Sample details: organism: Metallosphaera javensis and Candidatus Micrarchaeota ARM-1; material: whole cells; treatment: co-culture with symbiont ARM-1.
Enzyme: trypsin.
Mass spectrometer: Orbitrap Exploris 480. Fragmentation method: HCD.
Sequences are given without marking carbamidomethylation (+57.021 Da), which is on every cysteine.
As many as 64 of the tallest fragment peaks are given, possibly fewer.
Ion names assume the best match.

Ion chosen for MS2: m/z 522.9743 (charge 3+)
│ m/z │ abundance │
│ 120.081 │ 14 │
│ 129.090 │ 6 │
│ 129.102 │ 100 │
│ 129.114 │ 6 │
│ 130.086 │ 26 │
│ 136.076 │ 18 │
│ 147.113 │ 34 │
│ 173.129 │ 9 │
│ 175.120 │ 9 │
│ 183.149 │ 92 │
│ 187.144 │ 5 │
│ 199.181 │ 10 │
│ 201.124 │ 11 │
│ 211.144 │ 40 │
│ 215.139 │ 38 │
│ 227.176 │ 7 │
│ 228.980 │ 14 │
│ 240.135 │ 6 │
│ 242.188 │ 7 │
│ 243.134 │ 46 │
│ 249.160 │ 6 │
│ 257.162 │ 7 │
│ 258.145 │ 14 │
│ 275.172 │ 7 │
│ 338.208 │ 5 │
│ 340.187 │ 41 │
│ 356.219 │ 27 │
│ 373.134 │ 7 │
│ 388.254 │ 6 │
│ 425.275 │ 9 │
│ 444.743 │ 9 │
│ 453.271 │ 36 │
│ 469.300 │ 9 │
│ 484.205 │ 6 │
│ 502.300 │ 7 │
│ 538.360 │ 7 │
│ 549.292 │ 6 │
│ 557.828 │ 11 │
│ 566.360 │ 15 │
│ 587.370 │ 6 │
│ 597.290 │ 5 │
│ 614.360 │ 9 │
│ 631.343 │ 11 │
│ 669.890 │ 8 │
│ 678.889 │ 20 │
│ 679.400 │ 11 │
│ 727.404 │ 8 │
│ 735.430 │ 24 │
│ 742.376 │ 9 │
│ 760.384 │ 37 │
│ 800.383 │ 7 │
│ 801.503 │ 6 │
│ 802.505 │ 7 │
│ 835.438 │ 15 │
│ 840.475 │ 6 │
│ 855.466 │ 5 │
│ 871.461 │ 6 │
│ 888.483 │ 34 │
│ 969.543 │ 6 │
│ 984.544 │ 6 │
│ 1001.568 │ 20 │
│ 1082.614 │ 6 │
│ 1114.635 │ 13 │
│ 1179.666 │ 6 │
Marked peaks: 147.113 = y1, 275.172 = y2, 388.254 = y3, 502.300 = y4, 631.343 = y5, 760.384 = y6, 888.483 = y7, 444.743 = y7^2+, 1001.568 = y8, 1114.635 = y9, 557.828 = y9^2+, 614.360 = y10^2+, 678.889 = y11^2+, 735.430 = y12^2+, 211.144 = b2, 340.187 = b3, 453.271 = b4, 566.360 = b5, 1179.666 = b10, 129.102 = y1-H2O, 130.086 = y1-NH3, 257.162 = y2-H2O, 258.145 = y2-NH3, 742.376 = y6-H2O, 871.461 = y7-NH3, 984.544 = y8-NH3, 669.890 = y11-H2O^2+, 183.149 = a2, 425.275 = a4, 538.360 = a5, 199.181 = internal-IL-CO, 215.139 = internal-LE-CO, 227.176 = internal-IL, 242.188 = internal-LK, 243.134 = internal-LE, 338.208 = internal-LEI-H2O, 356.219 = internal-LEI, 373.134 = internal-EEN, 469.300 = internal-LEIL
Top candidate: PLEILLKEENLQK - 0.99
Mods: none
Formula: C71H123N17O22
Theoretical neutral mass: 1565.9029 Da
Peptide ends: one end was not made by the enzyme
Order taken from the database: none